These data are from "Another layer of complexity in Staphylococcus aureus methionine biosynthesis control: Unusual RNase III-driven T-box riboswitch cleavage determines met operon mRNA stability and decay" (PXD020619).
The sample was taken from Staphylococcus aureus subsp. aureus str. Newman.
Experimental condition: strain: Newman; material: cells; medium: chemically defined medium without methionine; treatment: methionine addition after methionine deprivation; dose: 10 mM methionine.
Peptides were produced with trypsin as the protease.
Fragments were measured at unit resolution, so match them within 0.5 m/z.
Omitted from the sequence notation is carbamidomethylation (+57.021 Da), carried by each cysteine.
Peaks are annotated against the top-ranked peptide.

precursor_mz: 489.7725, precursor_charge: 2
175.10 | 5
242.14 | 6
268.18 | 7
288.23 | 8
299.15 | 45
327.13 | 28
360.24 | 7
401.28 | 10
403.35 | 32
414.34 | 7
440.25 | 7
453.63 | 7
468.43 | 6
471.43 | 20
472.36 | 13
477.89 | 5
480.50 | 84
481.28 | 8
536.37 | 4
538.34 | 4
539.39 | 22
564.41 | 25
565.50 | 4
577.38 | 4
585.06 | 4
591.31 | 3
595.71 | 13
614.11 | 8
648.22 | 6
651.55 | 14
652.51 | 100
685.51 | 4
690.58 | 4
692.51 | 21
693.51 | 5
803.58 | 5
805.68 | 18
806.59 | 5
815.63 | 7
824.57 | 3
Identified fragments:
y2 +IK[Label:13C(6)15N(2)]: 268.18
y4 +EA: 468.43
y5 +A: 539.39
y6 +L: 652.51
y7 +Y: 815.63
b2 +YY: 327.13
b3 +L: 440.25
b7: 824.57
a2: 299.15
p-H2O(2+): 480.50
Putative peptide: YYLAEAIK[Label:13C(6)15N(2)] (prob. 50%) / YYIAEAIK[Label:13C(6)15N(2)] (prob. 50%)
Mass alone cannot separate the I and L versions.